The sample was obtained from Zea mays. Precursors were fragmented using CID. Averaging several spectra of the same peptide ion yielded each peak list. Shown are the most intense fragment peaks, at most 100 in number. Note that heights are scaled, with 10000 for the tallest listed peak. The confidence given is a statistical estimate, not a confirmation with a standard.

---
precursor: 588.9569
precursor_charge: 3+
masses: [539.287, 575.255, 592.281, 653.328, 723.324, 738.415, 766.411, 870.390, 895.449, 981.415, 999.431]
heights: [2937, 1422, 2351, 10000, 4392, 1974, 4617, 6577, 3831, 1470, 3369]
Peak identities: y4 = 592.28, y5 +M = 723.32, y6 +F = 870.39, y7 +E = 999.43, b5 = 539.29, b6 +N = 653.33, b7 +L = 766.41, b8 +E = 895.45, y4-NH3 = 575.26, y7-H2O = 981.42, a7 = 738.42
Likeliest peptide: GRPLDNLEFMQWMK
Certainty: probable, 90%
Chemical formula: C79H121N21O21S2 | Matched intensity: 100% | Order taken from the database: G1-D5, Q11-K14